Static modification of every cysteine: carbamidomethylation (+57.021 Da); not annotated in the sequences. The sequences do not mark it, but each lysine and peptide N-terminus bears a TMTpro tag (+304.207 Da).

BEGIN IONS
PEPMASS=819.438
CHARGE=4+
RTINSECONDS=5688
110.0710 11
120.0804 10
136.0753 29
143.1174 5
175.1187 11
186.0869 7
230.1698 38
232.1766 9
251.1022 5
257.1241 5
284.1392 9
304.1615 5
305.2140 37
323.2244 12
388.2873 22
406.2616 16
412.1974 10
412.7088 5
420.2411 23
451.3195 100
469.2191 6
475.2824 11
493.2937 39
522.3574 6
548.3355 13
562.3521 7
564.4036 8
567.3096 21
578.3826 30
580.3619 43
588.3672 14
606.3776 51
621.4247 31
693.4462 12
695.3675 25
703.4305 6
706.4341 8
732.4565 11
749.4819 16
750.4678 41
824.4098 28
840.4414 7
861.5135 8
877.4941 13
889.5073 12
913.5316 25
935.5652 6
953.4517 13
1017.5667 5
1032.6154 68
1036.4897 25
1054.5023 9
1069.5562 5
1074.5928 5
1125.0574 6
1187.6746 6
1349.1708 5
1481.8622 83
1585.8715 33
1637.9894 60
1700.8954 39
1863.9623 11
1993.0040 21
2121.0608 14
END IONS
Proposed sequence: DFQEETVKDYEAGQLYGLEK
Match confidence: 0.99
Mods: only the fixed ones; Bond coverage: 17 of 19; Protein: La-related protein 1 (Larp1, Q6ZQ58); Organism: Mus musculus
Assignments:
m/z 451.32: y1 +K
m/z 580.36: y2 +E
m/z 693.45: y3 +L
m/z 750.47: y4 +G
m/z 913.53: y5 +Y
m/z 420.24: b1 +D
m/z 567.31: b2 +F
m/z 695.37: b3 +Q
m/z 824.41: b4 +E
m/z 953.45: b5 +E
m/z 1054.50: b6 +T
m/z 1585.87: b8 +VK
m/z 1700.90: b9 +D
m/z 1863.96: b10 +Y
m/z 1993.00: b11 +E
m/z 2121.06: b13 +AG
m/z 1125.06: b14²⁺ +Q
m/z 562.35: y2-H2O
m/z 732.46: y4-H2O
m/z 1036.49: b6-H2O
m/z 186.09: internal GQ
m/z 257.12: internal AGQ
m/z 548.34: internal KD
m/z 840.44: internal KDYE
m/z 120.08: immonium F
m/z 136.08: immonium Y
m/z 305.21: tag ion
Probable co-eluting peptide: TSLPWQGLK [z=2] - b2 493.29, y2 564.40, b3 606.38, y3 621.42, b4 703.43, y4 749.48, b5 889.51, y5 935.57, b6 1017.57, y6 1032.62, b7 1074.59, b8 1187.67

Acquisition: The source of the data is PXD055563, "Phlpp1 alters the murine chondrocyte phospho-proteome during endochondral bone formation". Sample organism: Mus musculus. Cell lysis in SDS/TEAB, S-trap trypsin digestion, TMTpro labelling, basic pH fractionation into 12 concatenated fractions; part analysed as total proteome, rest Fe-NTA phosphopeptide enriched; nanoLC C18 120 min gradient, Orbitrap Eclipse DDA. Experimental condition: material: chondrocytes; extract: total protein (unenriched); fraction: 08. Protein cleavage by trypsin.